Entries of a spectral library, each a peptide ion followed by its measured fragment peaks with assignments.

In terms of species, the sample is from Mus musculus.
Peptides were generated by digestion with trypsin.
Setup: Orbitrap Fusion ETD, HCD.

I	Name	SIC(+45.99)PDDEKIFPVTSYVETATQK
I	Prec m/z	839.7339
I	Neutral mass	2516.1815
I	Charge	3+
M/Z,Abund,Annotation
120.081,411,F immonium
129.102,265,
136.076,225,Y immonium
147.113,96,y1
169.134,246,
171.149,98,
173.129,999,a2
173.570,323,
173.589,176,
175.119,135,
197.129,136,int PV
201.124,765,b2
226.119,92,
229.119,272,
249.125,93,
258.146,140,y2-NH3
262.153,171,
303.216,197,
311.173,112,
376.223,139,y3
457.159,120,int PDDE
484.262,96,
486.262,145,
501.271,134,
548.309,219,y5
577.321,107,
585.259,144,int PDDEK
659.346,91,y6-H2O
677.354,324,y6
680.329,106,
698.346,119,int PDDEKI
726.392,103,
741.379,107,
742.383,113,
776.422,368,y7
790.439,196,
829.493,96,
845.423,152,
939.492,195,y8
986.563,740,
992.563,221,
994.409,107,
1007.443,700,
1012.563,89,
1026.524,233,y9
1047.477,92,b9
1057.603,208,
1066.600,114,
1084.561,117,y19(2+)
1109.562,101,y10-H2O
1111.622,103,
1112.632,141,
1127.575,282,y10
1177.557,100,b21-NH3(2+)
1194.541,104,b10
1204.674,132,
1220.696,101,
1294.736,105,
1305.712,140,y12-H2O
1306.718,170,y12-H2O M+1
1323.699,306,y12
1324.703,318,y12 M+1
1450.784,98,
1470.775,156,y13
Reliability: 99%

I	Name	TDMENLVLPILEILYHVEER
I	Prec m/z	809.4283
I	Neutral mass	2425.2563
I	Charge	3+
M/Z,Abund,Annotation
120.080,529,
129.102,66,
131.339,47,
136.075,179,Y immonium
147.113,72,
166.086,173,
166.284,65,
173.580,999,
175.119,111,y1
183.149,165,
201.124,95,
211.144,134,
213.159,69,
217.082,189,b2
243.134,71,
302.149,114,
304.163,101,y2
327.203,84,int NLV
375.134,93,int MEN
379.336,70,
389.217,65,
391.011,77,
433.205,89,y3
453.270,89,int PILE
532.277,89,y4
574.186,69,b5-NH3
669.334,139,y5
691.375,70,
755.918,289,y12(2+)
756.418,421,y12(2+) M+1
790.422,81,
799.428,82,
812.455,170,y13(2+)
827.432,83,
832.396,197,y6
834.411,72,
844.458,127,
903.497,87,
945.481,243,y7
1050.599,98,
1058.565,239,y8
1059.588,116,
1060.622,119,
1061.611,88,
1087.530,79,
1187.606,212,y9
1188.607,271,y9 M+1
1300.683,164,y10
1510.833,268,y12
1511.826,317,y12 M+1
1623.916,103,y13
Reliability: 99%

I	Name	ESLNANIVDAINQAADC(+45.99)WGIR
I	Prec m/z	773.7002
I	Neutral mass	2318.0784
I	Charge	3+
M/Z,Abund,Annotation
120.080,365,
129.102,193,
136.076,380,
147.113,155,
159.077,125,
159.092,276,W immonium
173.581,931,
175.119,333,y1
185.164,125,
186.088,175,int NA
201.124,160,int SL
215.139,141,
226.084,134,
228.135,226,int LN
243.110,160,int NQ
279.097,139,
286.140,114,int VDA
299.172,101,int LNA
301.114,98,
312.158,97,b3-H2O
345.227,108,y3
468.247,125,
497.235,159,b5-H2O
513.271,95,
579.350,194,
611.285,108,b6-H2O
631.323,138,
680.305,544,y5
724.365,218,b7-H2O
725.356,175,b7-NH3
732.362,170,
742.376,230,b7
746.426,100,
755.419,126,
756.411,101,
764.853,233,
769.414,136,
795.331,448,y6
825.425,138,
847.401,169,
866.368,999,y7
876.521,124,
910.437,130,
916.417,106,
934.424,368,
937.407,784,y8
957.467,123,
969.537,111,
990.529,117,
1010.482,263,b10-NH3
1027.506,133,b10
1048.432,127,y9-NH3
1051.561,127,
1060.638,123,
1065.467,225,y9
1118.522,160,
1120.523,177,
1134.552,275,
1157.698,272,
1162.483,156,y10-NH3
1179.509,611,y10
1233.608,95,
1260.554,147,
1278.585,149,
Reliability: 99%

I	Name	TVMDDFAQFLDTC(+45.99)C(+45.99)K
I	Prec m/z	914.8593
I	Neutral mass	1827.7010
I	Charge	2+
M/Z,Abund,Annotation
120.081,125,F immonium
129.102,82,y1-H2O
136.076,47,
147.113,43,y1
155.118,31,
173.129,999,a2
173.569,102,
173.588,78,
175.119,44,
200.103,34,int AQ
201.124,465,b2
201.144,31,
215.139,32,
217.081,35,int DT
235.109,43,int DF-CO
242.151,37,
243.135,52,
247.076,59,int MD
261.160,41,int FL
263.103,46,int DF
296.111,96,y2
334.140,37,int DFA
346.141,36,int VMD
347.172,47,int FAQ
358.162,43,
362.103,278,int MDD
371.196,34,
378.131,64,int DDF
445.108,111,y3
449.170,46,int DDFA
461.166,38,
479.261,46,
481.179,43,
487.300,50,
509.170,45,int MDDF
544.209,35,b5-H2O
546.156,295,y4
548.154,44,
562.219,34,b5
661.183,274,y5
691.276,37,b6-H2O
724.294,32,
774.268,254,y6
818.508,55,
855.329,30,y14-H2O(2+)
857.487,32,
909.433,48,
921.336,335,y7
986.528,56,
1010.483,76,
1031.383,47,y8-H2O
1032.370,155,y8-NH3
1034.368,31,
1049.396,178,y8
1103.650,53,
1120.432,341,y9
1229.650,101,
1231.701,62,
1267.501,156,y10
1344.798,30,
1382.530,130,y11
1384.528,46,
1497.556,163,y12
1628.597,181,y13
Reliability: 99%